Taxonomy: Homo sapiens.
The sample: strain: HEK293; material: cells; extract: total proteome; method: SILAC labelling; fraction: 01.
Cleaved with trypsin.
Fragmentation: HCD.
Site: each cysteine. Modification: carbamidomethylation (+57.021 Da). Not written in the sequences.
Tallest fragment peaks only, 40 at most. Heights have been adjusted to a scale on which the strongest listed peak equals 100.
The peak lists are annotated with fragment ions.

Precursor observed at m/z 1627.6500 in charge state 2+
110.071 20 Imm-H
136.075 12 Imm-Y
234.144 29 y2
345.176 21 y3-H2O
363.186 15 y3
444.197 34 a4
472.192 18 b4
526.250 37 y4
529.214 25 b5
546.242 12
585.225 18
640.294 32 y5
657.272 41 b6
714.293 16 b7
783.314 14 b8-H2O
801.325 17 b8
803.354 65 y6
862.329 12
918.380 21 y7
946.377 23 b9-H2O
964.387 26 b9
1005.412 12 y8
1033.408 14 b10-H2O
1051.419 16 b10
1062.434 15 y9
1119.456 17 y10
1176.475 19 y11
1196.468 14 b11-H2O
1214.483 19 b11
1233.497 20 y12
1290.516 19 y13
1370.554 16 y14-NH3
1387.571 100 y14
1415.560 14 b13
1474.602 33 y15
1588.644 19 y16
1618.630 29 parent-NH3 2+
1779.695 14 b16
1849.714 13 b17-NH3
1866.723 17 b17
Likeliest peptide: GYNHGQGSYSYSNSYNSPGGGGGSDYNYESK with an M+1 precursor
Confidence: fairly confident
Modified residues: none
Theoretical neutral mass: 3252.2929 Da
Order not shown by the fragments: G1-H4, S12-N13, S14-Y15, S30-K31